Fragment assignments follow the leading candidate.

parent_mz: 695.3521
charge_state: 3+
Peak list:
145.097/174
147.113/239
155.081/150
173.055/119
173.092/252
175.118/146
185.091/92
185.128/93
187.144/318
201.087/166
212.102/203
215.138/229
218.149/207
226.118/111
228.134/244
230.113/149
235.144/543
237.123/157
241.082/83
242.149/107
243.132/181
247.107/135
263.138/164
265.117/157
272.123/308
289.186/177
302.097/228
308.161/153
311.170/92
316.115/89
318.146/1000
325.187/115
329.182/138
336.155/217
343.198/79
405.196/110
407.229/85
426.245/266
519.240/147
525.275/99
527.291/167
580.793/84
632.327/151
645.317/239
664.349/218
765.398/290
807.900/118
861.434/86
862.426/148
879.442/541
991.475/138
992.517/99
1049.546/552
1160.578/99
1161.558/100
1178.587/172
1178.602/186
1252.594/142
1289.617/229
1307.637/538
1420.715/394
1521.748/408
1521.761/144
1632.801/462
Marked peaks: 145.097 -> y3 2+, 147.113 -> y1, 155.081 -> b2-H2O, 173.092 -> b2, 187.144 -> int(TI-CO), 212.102 -> int(QT-H2O), 215.138 -> int(TI), 218.149 -> y2, 228.134 -> int(VQ), 230.113 -> int(QT), 235.144 -> int(YV-CO), 237.123 -> int(TY-CO), 243.132 -> int(IE), 247.107 -> int(TY-H2O), 263.138 -> int(YV), 265.117 -> int(TY), 289.186 -> y3, 308.161 -> a3, 311.170 -> int(VQT-H2O), 316.115 -> int(EEG), 318.146 -> b3-H2O, 325.187 -> int(QTI-H2O), 329.182 -> int(VQT), 336.155 -> b3, 343.198 -> int(QTI), 426.245 -> y4, 525.275 -> y10 2+, 527.291 -> y5, 580.793 -> y11-H2O 2+, 645.317 -> y12-H2O 2+, 664.349 -> y6, 765.398 -> y7, 861.434 -> y8-H2O, 879.442 -> y8, 992.517 -> y9, 1049.546 -> y10, 1160.578 -> y11-H2O, 1161.558 -> y11-NH3, 1178.587 -> y11, 1289.617 -> y12-H2O, 1307.637 -> y12, 1521.761 -> y14, 1632.801 -> y15-NH3
Match: ATYVQTIEEGINTHTHAAK (prob. 99%)
Chemical formula: C90H142N26O31 | Theoretical neutral mass: 2083.0334 Da | Error: +0.5 ppm | Share of listed intensity explained: 74% | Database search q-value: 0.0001 | Order not shown by the fragments: A1-T2, V4-Q5, T6-I7

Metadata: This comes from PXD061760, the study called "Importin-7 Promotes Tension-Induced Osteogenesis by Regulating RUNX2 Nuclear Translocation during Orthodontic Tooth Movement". Derived from Rattus norvegicus. Protease for the digest: trypsin. The instrument was Q Exactive. These are deconvoluted peaks, so an ion of higher charge, the precursor included, can appear at its 1+ m/z.